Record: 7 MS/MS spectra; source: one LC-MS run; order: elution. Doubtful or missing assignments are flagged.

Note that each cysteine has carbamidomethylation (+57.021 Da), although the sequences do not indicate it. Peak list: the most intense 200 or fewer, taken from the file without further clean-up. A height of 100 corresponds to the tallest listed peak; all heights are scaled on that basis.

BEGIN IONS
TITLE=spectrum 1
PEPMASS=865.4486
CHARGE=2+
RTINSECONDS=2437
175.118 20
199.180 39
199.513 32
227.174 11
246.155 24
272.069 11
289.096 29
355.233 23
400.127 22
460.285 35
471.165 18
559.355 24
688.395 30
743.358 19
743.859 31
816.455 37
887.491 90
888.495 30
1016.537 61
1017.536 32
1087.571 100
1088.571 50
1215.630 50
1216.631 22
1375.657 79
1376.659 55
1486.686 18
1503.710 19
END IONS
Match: IIQCQAEAQEVTIAR - high
Peaks accounted for: y1+ = 175.118; a2+ = 199.180; b2+ = 227.174; y2+ = 246.155; internal QC = 289.096; b3+ = 355.233; y4+ = 460.285; y5+ = 559.355; y6+ = 688.395; y13-H2O++ = 743.358; y13-H2O++ isotope = 743.859; y7+ = 816.455; y8+ = 887.491; y8+ isotope = 888.495; y9+ = 1016.537; y9+ isotope = 1017.536; y10+ = 1087.571; y10+ isotope = 1088.571; y11+ = 1215.630; y11+ isotope = 1216.631; y12+ = 1375.657; y12+ isotope = 1376.659; y13-NH3+ = 1486.686; y13+ = 1503.710

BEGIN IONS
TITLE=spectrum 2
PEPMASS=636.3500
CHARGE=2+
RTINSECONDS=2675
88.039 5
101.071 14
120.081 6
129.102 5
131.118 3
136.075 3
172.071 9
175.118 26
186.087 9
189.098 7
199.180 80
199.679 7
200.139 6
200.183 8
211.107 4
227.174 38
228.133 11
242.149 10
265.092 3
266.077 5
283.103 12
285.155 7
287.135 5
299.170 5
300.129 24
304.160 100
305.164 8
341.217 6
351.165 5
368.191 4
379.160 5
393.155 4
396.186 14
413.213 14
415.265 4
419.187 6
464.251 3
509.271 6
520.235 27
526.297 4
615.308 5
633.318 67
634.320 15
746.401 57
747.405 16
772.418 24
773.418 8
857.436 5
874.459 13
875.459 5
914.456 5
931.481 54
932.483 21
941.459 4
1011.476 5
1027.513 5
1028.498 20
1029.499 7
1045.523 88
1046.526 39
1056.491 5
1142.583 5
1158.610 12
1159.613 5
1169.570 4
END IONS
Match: ILNGQILTDER - high
Peaks accounted for: immonium D = 88.039; immonium Q = 101.071; internal NG = 172.071; y1+ = 175.118; internal GQ = 186.087; a2+ = 199.180; internal LN-CO = 200.139; a2+ isotope = 200.183; b2+ = 227.174; internal LN = 228.133; internal QI = 242.149; internal LNG = 285.155; y2-NH3+ = 287.135; internal GQI = 299.170; internal NGQ = 300.129; y2+ = 304.160; y2+ isotope = 305.164; b3+ = 341.217; internal LNGQ = 413.213; y3+ = 419.187; b5-NH3+ = 509.271; y4+ = 520.235; b5+ = 526.297; y5-H2O+ = 615.308; y5+ = 633.318; y5+ isotope = 634.320; y6+ = 746.401; y6+ isotope = 747.405; y7-NH3+ = 857.436; y7+ = 874.459; y7+ isotope = 875.459; y8-NH3+ = 914.456; y8+ = 931.481; y8+ isotope = 932.483; y9-H2O+ = 1027.513; y9-NH3+ = 1028.498; y9-NH3+ isotope = 1029.499; y9+ = 1045.523; y9+ isotope = 1046.526; y10+ = 1158.610; y10+ isotope = 1159.613

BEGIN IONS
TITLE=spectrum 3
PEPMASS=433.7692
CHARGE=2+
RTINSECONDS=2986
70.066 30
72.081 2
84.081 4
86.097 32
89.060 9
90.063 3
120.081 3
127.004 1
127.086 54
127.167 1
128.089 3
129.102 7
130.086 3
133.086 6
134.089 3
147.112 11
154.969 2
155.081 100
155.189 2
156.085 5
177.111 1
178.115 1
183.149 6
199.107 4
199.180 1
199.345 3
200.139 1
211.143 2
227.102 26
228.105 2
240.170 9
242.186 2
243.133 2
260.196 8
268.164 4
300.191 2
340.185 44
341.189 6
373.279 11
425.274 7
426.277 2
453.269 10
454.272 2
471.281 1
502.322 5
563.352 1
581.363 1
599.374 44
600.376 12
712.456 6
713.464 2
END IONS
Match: GPIPELLK - high
Peaks accounted for: immonium P = 70.066; immonium K-NH3 = 84.081; immonium L/I = 86.097; a2+ = 127.086; a2+ isotope = 128.089; y1-H2O+ = 129.102; y1-NH3+ = 130.086; y1+ = 147.112; b2+ = 155.081; b2+ isotope = 156.085; internal PI-CO = 183.149; internal PE-CO = 199.107; internal PI = 211.143; internal PE = 227.102; internal PE isotope = 228.105; a3+ = 240.170; y2-H2O+ = 242.186; internal EL = 243.133; y2+ = 260.196; b3+ = 268.164; y5++ = 300.191; internal IPE = 340.185; internal IPE isotope = 341.189; y3+ = 373.279; internal IPEL = 453.269; internal IPEL isotope = 454.272; y4+ = 502.322; y5-H2O+ = 581.363; y5+ = 599.374; y5+ isotope = 600.376; y6+ = 712.456; y6+ isotope = 713.464

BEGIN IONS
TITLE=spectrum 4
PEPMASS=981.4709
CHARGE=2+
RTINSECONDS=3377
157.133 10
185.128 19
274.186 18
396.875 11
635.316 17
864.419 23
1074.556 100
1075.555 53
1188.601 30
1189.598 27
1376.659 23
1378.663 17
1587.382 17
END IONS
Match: ALAENSGMNPIQTMTEVR - fairly high
Peaks accounted for: a2+ = 157.133; b2+ = 185.128; y2+ = 274.186; y5+ = 635.316; y7+ = 864.419; y9+ = 1074.556; y9+ isotope = 1075.555; y10+ = 1188.601; y10+ isotope = 1189.598; y12+ = 1376.659

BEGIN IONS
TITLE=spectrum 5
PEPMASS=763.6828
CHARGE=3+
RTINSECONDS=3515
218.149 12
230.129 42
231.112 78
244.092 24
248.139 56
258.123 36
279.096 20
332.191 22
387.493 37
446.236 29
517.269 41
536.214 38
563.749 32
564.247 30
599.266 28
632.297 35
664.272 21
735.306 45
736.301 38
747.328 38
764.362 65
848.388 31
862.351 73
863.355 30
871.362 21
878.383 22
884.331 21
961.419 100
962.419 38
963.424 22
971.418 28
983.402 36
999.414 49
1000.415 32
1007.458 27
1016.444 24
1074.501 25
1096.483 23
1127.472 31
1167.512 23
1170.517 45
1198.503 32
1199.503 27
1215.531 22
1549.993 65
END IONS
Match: QFYDQALQQAIVDDDANNAK + a sodium ion in place of a proton (+21.982 Da) (site open) - fairly high
Peaks accounted for: y2+ = 218.149; a2+ = 248.139; b2-H2O+ = 258.123; y3+ = 332.191; y4+ = 446.236; y5+ = 517.269; y6+ = 632.297; y7+ = 747.328; y8+ = 862.351; y8+ isotope = 863.355; b7-NH3+ = 871.362; y9+ = 961.419; y9+ isotope = 962.419; y9+ 2nd isotope = 963.424; b8-NH3+ = 999.414; b8-NH3+ isotope = 1000.415; y18++ = 1007.458; b8+ = 1016.444; y10+ = 1074.501; b9-NH3+ = 1127.472; b10-NH3+ = 1198.503; b10-NH3+ isotope = 1199.503; b10+ = 1215.531

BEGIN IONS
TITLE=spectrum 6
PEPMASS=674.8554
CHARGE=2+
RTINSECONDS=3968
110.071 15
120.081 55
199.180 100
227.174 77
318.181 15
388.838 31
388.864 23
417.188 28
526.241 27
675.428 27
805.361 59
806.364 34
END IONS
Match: LIIGFPAYGHNF - medium
Peaks accounted for: immonium H = 110.071; immonium F = 120.081; a2+ = 199.180; b2+ = 227.174; internal IGF = 318.181; y3+ = 417.188; internal PAYGH = 526.241; y7+ = 805.361; y7+ isotope = 806.364

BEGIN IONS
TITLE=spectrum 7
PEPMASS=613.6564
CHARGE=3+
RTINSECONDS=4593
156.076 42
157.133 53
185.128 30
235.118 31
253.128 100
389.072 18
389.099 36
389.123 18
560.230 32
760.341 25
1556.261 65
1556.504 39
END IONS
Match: ALAGVVNAQALASIFCPH - fairly high
Peaks accounted for: y1+ = 156.076; a2+ = 157.133; b2+ = 185.128; y2-H2O+ = 235.118; y2+ = 253.128; y4+ = 560.230; y6+ = 760.341

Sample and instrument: The origin of the sample is Bos taurus. Cells incubated 12 h in RPMI with 20% EV-depleted FCS; EV isolated from supernatant by ultracentrifugation, trypsin-digested; nanoLC-MS/MS on Q Exactive HF with Ultimate 3000; label-free quantification in Progenesis QI, Mascot search. Conditions of this sample: strain: TBL20 (BL20 infected with Theileria annulata Hissar); material: extracellular vesicles from culture supernatant; treatment: Theileria annulata infection; time: 12 hours conditioning; medium: RPMI with 20% EV-depleted fetal calf serum; extract: ultracentrifugation EV pellet, tryptic digest. The enzyme used for digestion was trypsin.